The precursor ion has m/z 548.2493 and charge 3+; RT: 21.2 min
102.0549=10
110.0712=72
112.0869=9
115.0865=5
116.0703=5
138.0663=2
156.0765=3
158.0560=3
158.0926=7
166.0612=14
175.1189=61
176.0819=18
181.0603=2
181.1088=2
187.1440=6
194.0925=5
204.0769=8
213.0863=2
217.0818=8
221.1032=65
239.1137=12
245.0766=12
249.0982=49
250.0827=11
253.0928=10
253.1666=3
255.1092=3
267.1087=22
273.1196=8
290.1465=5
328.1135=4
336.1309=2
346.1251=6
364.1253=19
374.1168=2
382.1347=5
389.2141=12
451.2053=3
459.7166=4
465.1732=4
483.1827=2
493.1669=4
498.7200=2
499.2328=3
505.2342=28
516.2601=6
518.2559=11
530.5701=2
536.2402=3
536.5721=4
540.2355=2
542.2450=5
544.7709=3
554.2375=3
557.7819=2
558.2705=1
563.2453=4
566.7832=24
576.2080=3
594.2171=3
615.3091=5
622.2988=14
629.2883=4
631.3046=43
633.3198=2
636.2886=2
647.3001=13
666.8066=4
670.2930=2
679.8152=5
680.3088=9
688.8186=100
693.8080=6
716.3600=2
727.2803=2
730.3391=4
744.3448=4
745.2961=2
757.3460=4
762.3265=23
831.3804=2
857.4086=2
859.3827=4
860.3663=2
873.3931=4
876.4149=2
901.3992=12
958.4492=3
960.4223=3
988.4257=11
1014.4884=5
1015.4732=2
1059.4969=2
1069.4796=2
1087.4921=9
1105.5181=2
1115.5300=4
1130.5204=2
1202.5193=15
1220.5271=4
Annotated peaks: y11(2+) 688.8186, imm(H) 110.0712, y1 175.1189, b2-18 249.0982, y10(2+) 631.3046, y12(3+) 505.2342, y9(2+) 566.7832, y6 762.3265, b2 267.1087, b3-18 364.1253, y10-18(2+) 622.2988, y5 647.3001, y7-17 901.3992, a2 239.1137, internal DE 245.0766, y3 389.2141, y4 518.2559, a1 102.0549, internal HD 253.0928, imm(R-17) 112.0869, y11-17(2+) 680.3088, internal DE-28 217.0818, y2-17 273.1196, y1-17 158.0926, y8(2+) 516.2601, internal DET 346.1251, y11-18(2+) 679.8152, y8-17 1014.4884, b3 382.1347, precursor-18(3+) 542.2450, y2 290.1465, y12(2+) 757.3460, b4-18 493.1669, y5-18 629.2883, y7(2+) 459.7166, internal DET-18 328.1135, b9(2+) 563.2453, y9-17 1115.5300, b9-18(2+) 554.2375, b5-18 594.2171, y7-17(2+) 451.2053, b8(2+) 498.7200, internal DEE 374.1168, y6-17 745.2961, y9-18(2+) 557.7819, internal HDET 483.1827, y9-17(2+) 558.2705
ID: EHDETLRDEEVDR
Estimated confidence: 99%
Modifications: none
Precursor error: +1.8 ppm
Bonds covered: 12 of 12
Observed mass: 1641.726 Da

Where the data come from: In terms of species, the sample is from Haloferax volcanii. Experimental condition: material: cytoplasmic extract, nickel affinity eluate; extract: His6-tag co-affinity isolation, tryptic digest. Cleaved with trypsin. Fragmentation: HCD; instrument: LTQ Orbitrap Velos.